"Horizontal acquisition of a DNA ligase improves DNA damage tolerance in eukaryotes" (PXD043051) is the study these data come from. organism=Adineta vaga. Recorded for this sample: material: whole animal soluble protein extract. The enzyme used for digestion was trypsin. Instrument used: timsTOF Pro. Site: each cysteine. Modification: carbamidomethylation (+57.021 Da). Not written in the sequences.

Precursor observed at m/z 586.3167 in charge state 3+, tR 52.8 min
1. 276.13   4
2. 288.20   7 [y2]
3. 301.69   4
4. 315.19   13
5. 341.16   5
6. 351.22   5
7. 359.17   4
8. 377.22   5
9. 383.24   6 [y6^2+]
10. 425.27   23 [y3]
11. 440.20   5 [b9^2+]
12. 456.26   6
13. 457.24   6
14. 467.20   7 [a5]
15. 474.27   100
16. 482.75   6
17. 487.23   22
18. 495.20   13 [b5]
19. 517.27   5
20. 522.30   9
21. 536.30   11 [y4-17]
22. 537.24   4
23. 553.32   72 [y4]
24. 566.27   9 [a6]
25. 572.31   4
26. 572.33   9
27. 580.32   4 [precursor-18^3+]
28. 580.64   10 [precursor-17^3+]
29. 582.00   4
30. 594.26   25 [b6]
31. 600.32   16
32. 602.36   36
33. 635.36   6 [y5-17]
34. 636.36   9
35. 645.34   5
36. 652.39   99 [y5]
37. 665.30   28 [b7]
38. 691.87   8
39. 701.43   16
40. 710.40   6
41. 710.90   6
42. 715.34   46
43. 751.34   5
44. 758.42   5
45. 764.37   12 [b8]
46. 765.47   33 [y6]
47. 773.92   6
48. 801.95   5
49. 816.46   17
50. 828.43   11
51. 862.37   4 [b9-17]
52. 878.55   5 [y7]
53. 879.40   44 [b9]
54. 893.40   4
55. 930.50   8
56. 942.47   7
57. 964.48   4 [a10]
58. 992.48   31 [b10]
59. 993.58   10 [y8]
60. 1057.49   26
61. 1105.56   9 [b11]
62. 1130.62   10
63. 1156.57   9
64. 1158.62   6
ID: GADNHVAVDLIVQHIR (secure)
Mods: none | Precursor mass error: -5.5 ppm | Matched intensity: 50% | Bonds covered: 10 of 15 | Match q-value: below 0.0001 | Observed mass: 1755.928 Da | Residues whose order the peaks leave open: G1-H5, I15-R16